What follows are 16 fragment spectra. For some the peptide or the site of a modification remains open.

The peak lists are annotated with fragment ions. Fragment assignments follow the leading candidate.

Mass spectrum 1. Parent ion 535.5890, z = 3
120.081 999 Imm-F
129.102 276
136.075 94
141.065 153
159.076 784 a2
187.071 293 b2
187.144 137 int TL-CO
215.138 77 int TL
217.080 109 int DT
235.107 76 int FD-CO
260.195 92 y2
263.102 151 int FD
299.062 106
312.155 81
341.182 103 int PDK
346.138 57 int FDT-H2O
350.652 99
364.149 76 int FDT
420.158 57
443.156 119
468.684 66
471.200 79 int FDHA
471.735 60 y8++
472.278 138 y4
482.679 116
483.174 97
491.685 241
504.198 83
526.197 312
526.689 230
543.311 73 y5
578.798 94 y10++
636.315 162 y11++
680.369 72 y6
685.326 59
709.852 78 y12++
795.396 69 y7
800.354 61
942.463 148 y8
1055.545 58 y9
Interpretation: DAFDTLFDHAPDKL
Chance of being right: 0.99
Monoisotopic mass: 1603.7518 Da

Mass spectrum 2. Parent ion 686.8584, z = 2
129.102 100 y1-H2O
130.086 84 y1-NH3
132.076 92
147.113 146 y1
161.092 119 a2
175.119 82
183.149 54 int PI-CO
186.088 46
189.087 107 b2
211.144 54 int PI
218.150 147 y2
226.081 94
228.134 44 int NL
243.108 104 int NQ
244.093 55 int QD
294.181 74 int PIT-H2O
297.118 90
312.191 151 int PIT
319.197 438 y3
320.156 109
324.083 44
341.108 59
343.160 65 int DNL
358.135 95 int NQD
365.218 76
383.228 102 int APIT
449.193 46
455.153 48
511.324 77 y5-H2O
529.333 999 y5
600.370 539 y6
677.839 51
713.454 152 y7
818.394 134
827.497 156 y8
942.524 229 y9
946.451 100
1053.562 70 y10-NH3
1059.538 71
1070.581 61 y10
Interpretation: TSNQDNLAPITAK
Chance of being right: 0.99
Monoisotopic mass: 1371.6994 Da

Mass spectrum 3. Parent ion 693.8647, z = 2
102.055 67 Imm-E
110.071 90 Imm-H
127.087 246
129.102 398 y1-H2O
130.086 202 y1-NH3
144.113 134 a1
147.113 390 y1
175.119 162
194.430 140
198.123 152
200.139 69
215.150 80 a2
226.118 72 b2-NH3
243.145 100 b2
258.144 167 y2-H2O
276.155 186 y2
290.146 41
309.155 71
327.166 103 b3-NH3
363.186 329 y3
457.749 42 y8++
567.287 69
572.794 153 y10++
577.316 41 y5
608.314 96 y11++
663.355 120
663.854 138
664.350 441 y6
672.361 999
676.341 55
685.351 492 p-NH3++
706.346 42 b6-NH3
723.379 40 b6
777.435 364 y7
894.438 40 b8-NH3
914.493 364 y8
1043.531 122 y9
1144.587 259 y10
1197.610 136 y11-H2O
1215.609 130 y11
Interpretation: (+43.01)-KATEHLSTLSEK
Chance of being right: 0.99
Monoisotopic mass: 1385.7151 Da

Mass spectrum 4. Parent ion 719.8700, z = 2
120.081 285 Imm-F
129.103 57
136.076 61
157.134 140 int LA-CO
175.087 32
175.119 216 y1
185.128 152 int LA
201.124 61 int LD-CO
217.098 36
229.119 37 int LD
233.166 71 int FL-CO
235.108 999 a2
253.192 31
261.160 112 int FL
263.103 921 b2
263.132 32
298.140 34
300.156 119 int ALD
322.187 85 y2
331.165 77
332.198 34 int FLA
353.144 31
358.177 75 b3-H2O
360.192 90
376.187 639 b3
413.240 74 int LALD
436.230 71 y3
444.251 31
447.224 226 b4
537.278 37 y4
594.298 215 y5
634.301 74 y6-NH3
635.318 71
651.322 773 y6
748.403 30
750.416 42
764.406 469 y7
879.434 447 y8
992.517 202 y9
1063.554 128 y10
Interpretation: DFLALDLGGTNFR
Chance of being right: 0.99
Monoisotopic mass: 1437.7252 Da

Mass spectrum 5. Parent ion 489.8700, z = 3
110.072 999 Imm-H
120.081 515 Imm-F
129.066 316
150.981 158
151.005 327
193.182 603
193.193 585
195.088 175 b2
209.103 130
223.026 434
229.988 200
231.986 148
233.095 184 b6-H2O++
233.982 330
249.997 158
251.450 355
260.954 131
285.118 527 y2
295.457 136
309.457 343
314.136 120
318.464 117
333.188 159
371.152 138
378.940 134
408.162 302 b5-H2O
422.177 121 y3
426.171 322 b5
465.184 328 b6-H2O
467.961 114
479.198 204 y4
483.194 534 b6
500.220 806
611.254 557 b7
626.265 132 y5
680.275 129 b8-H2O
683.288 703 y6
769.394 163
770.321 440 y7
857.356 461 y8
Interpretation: HGSGSGQSSGFGHHE
Chance of being right: 0.99
Monoisotopic mass: 1466.5923 Da

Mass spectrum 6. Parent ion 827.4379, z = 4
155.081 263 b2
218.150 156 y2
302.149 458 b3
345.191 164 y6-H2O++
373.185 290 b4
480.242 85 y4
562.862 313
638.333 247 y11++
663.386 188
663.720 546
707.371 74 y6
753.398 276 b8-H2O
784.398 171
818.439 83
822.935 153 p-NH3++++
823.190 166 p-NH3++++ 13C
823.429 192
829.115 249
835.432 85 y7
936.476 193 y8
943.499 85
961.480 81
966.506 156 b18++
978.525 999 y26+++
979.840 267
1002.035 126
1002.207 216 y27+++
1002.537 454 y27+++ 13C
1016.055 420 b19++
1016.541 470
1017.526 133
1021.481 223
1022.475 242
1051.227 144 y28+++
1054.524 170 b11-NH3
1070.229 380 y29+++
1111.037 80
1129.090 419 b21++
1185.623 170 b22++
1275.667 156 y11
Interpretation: PGFAPLTSRGSQQYRALTVPELTQQVFDAK via the M+1 peak
Chance of being right: 0.90
Monoisotopic mass: 3304.7204 Da

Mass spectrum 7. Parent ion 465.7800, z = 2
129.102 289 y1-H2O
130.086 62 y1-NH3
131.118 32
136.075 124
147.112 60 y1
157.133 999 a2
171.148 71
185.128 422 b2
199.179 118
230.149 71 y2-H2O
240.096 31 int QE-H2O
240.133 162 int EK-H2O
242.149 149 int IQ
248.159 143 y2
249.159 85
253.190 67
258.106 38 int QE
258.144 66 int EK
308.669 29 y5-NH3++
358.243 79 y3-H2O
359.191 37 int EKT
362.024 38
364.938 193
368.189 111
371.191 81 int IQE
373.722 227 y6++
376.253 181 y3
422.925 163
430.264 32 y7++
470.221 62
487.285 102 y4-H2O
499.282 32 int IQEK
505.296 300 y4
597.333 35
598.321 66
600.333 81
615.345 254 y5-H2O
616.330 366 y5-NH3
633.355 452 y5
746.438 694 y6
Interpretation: ALIQEKTK
Chance of being right: 0.90
Monoisotopic mass: 929.5546 Da

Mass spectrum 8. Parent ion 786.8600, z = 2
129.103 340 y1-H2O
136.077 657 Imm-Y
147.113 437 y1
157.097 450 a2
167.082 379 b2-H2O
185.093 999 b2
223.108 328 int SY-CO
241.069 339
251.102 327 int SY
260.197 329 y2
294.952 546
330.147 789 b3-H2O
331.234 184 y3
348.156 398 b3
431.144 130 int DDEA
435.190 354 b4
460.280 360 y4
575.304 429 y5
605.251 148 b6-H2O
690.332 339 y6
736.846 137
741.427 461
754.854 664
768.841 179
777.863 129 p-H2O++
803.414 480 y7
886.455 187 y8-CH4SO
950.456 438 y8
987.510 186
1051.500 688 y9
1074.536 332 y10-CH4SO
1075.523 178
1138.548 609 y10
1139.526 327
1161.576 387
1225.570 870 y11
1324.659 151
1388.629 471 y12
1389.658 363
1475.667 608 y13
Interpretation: PSYSSTM(+15.99)IDDEALK
Chance of being right: 0.99
Monoisotopic mass: 1571.7025 Da

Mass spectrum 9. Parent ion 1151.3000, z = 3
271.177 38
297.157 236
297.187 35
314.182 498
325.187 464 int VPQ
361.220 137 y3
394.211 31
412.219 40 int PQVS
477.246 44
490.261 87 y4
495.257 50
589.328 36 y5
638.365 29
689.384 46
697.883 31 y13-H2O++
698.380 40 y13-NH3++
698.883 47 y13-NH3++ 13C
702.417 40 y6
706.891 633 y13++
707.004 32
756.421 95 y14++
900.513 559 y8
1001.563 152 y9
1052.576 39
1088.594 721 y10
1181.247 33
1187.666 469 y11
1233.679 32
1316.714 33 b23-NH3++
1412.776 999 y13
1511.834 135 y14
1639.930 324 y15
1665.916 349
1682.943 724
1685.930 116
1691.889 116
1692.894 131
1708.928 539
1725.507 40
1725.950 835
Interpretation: GEYKFQN(+0.98)ALLVRYTKKVPQVSTPTLVEVSR
Chance of being right: 0.50
Other contenders: GEYKFQ(+0.98)NALLVRYTKKVPQVSTPTLVEVSR - 0.25; GEYKFQNALLVRYTKKVPQVSTPTLVEVSR via the M+1 peak - 0.10

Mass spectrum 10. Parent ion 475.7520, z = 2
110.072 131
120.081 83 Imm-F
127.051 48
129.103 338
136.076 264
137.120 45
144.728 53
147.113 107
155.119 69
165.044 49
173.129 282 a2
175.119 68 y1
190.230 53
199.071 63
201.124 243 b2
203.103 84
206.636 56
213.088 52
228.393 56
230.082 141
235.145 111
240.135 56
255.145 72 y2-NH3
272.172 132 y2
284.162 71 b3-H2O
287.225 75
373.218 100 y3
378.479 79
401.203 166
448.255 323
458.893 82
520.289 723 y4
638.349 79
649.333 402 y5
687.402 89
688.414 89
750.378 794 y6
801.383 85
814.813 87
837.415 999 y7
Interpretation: ISTEFTPR
Chance of being right: 0.99
Monoisotopic mass: 949.4869 Da

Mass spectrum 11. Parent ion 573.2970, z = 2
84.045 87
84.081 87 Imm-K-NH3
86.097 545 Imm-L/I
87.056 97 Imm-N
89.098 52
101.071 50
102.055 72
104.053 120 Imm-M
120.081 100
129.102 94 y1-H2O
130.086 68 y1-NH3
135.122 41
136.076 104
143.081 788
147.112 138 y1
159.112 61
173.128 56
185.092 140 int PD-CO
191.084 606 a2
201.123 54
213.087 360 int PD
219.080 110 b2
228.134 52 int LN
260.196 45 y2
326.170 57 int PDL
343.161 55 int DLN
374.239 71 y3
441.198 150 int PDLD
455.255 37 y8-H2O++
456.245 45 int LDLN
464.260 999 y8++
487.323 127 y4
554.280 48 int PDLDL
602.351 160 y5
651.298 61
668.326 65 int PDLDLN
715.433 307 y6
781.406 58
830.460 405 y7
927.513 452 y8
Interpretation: SMPDLDLNLK
Chance of being right: 0.50
Other contenders: SMPDIDLNLK - 0.50
The sequence fits with Ile and with Leu.

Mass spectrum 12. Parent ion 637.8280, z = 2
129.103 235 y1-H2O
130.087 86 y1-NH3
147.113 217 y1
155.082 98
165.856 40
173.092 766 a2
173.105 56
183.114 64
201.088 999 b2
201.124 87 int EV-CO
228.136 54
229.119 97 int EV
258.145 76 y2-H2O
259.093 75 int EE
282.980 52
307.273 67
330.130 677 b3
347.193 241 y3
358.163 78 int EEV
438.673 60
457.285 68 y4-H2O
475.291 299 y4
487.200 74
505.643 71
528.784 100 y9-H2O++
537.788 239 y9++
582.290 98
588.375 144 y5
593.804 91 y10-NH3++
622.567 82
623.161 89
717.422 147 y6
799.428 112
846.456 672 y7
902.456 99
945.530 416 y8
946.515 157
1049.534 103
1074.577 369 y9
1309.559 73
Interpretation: AEEVEEIKAEK
Chance of being right: 0.99
Monoisotopic mass: 1273.6402 Da

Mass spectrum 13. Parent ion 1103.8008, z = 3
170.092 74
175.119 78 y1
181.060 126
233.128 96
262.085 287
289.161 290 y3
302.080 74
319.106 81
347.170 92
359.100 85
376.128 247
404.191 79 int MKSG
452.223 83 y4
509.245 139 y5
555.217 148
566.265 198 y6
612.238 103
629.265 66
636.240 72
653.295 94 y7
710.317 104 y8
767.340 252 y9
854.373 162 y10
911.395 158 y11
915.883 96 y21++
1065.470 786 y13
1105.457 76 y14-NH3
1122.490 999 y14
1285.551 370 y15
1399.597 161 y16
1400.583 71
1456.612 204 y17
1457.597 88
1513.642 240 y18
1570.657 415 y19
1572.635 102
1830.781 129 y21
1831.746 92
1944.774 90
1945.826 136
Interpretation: PMKSGNFGGSR(+0.98)NMGGPYGGGNYGPGGSGGSGGYGGR
Chance of being right: 0.25
Other contenders: PMKSGNFGGSRN(+0.98)MGGPYGGGNYGPGGSGGSGGYGGR - 0.20; PMKSGNFGGSRNMGGPYGGGN(+0.98)YGPGGSGGSGGYGGR - 0.15; PMKSGNFGGSRNMGGPYGGGNYGPGGSGGSGGYGGR via the M+1 peak - 0.15

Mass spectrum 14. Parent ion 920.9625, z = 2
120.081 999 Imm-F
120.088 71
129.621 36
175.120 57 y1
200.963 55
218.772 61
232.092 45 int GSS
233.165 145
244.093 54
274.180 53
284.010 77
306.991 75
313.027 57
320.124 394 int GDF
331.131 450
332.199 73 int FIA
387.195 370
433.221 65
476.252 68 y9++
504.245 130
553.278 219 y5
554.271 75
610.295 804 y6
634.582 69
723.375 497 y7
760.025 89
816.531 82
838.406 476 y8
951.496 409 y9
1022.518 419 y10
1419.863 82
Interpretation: (+42.01)-SEKGDFIALDLGGSSFR
Chance of being right: 0.90
Monoisotopic mass: 1839.9003 Da

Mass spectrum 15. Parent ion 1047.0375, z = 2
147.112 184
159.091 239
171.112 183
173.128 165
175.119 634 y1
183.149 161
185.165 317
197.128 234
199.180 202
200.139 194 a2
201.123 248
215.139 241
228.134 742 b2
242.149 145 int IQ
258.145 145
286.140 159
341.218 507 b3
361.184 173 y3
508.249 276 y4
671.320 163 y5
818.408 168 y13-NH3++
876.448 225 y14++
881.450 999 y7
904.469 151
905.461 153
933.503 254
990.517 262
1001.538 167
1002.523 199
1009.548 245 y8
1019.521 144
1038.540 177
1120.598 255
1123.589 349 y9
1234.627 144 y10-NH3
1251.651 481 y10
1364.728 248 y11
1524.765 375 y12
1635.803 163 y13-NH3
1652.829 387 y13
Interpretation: LNLVQC(+57.02)IQNKPLYFADR via the M+1 peak
Chance of being right: 0.90
Monoisotopic mass: 2091.0935 Da

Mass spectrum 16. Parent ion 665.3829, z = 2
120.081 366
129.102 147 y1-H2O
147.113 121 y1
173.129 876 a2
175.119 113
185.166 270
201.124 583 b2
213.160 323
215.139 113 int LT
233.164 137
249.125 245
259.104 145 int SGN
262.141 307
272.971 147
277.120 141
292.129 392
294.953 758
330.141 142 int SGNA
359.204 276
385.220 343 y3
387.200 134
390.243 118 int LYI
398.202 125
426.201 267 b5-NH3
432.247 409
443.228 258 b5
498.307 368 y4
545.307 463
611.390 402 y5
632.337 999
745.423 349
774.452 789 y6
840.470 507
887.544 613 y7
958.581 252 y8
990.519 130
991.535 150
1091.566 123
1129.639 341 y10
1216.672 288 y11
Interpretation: ISGNALYILTHK
Chance of being right: 0.99
Monoisotopic mass: 1328.7452 Da

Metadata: Sample origin: Homo sapiens. Tandem mass spectra were obtained by HCD.